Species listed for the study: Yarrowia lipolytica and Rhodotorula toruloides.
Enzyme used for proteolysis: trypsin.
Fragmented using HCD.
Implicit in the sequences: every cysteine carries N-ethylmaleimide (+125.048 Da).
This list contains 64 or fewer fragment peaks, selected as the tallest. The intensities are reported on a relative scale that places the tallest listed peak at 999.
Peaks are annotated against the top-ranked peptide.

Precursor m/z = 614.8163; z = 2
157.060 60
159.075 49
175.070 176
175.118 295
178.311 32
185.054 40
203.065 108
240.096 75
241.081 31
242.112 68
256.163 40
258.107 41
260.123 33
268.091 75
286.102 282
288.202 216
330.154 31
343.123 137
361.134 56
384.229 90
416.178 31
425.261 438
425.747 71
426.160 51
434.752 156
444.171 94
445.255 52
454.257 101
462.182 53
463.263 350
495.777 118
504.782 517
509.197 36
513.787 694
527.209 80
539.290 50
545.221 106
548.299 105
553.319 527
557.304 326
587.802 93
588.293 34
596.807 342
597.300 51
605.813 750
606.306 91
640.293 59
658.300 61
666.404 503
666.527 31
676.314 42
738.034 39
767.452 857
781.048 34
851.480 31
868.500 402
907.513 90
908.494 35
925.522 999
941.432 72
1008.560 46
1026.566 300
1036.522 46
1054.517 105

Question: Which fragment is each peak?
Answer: {"175.118": "y1", "288.202": "y2", "425.261": "y3", "553.319": "y4", "666.404": "y5", "767.452": "y6", "384.229": "y6^2", "868.500": "y7", "434.752": "y7^2", "925.522": "y8", "463.263": "y8^2", "1026.566": "y9", "513.787": "y9^2", "557.304": "y10^2", "203.065": "b2", "361.134": "b4", "462.182": "b5", "676.314": "b7", "941.432": "b9", "1054.517": "b10", "851.480": "y7-NH3", "425.747": "y7-H2O^2", "907.513": "y8-H2O", "908.494": "y8-NH3", "454.257": "y8-H2O^2", "1008.560": "y9-H2O", "504.782": "y9-H2O^2", "548.299": "y10-H2O^2", "185.054": "b2-H2O", "286.102": "b3-H2O", "343.123": "b4-H2O", "444.171": "b5-H2O", "545.221": "b6-H2O", "658.300": "b7-H2O", "175.070": "a2", "605.813": "precursor-H2O^2", "606.306": "precursor-NH3^2", "159.075": "internal-TG", "242.112": "internal-TGT-H2O", "260.123": "internal-TGT"}

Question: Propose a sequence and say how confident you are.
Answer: DSTGTTLQHLR, confident

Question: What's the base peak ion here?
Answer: It is y8 at m/z 925.522: the last 8 residues (GTTLQHLR), charge 1+.

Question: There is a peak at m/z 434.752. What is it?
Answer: m/z 434.752, ion y7^2, the last 7 residues (TTLQHLR), charge 2+.

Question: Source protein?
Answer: BY PROTMAP: gi|342320357|gb|EGU12298.1| Proteophosphoglycan 5 [Rhodotorula glutinis ATCC 204091] (FGENESH: predicted gene_18.66, A0A0K3CPJ8, Rhodotorula toruloides), residues 2879 to 2889; the same sequence is also encoded elsewhere (other genes: 1).